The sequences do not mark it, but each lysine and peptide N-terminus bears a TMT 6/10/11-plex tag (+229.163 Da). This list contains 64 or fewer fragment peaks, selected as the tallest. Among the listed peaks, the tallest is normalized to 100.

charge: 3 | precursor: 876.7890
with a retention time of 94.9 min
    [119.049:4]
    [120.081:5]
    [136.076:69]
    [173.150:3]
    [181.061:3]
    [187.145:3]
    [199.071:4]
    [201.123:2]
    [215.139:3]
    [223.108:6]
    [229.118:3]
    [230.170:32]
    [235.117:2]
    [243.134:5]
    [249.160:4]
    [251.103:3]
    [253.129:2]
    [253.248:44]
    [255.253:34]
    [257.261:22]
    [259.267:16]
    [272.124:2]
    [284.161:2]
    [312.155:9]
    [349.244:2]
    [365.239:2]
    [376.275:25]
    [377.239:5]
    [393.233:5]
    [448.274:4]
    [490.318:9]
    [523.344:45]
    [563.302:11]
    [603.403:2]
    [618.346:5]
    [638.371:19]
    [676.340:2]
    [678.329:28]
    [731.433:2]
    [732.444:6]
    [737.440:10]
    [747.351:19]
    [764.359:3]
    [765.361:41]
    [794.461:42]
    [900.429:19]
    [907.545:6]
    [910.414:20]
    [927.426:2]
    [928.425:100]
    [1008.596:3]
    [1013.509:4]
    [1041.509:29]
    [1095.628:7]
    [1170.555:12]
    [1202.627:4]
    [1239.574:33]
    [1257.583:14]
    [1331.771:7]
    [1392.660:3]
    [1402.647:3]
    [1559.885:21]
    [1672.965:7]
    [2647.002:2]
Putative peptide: FADDSYIESYISTIGVDFK (99%)
Modifications: only the fixed ones; Formula: C116[13C]8H184N22[15N]2O38; Theoretical neutral mass: 2627.3412 Da; Backbone bonds with an ion: 17 of 18; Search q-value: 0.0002; From protein: Ras- protein RABD2a (KIW84_046334, A0A9D5AYG3); Position in protein: 29-47; Protein's organism: Pisum sativum; Measured neutral mass: 2627.345 Da
Ions assigned: 928.425 b6, 136.076 imm. Y, 523.344 y2, 794.461 y5, 765.361 b5, 1239.574 b9-H2O, 230.170 whole tag, 1041.509 b7, 678.329 b4, 376.275 y1, 910.414 b6-H2O, 900.429 a6, 638.371 y3, 747.351 b5-H2O, 1257.583 b9, 1170.555 b8, 563.302 b3, 737.440 y4, 1095.628 y8, 223.108 int SY-CO, 907.545 y6, 377.239 b1, 120.081 imm. F, 243.134 int IE, 448.274 b2, 1013.509 a7, 1008.596 y7, 251.103 int SY, 1402.647 b10-H2O, 187.145 int TI-CO, 215.139 int TI, 272.124 int GVD, 349.244 a1, 201.123 int IS

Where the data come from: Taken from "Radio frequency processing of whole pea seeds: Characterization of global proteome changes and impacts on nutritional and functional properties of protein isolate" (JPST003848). Origin (species): Lathyrus oleraceus subsp. oleraceus. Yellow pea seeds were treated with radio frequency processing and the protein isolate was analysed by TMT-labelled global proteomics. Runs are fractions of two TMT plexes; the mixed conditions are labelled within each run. Conditions of this sample: material: seed protein isolate. Protein digestion was performed with trypsin. Source instrument: Q Exactive.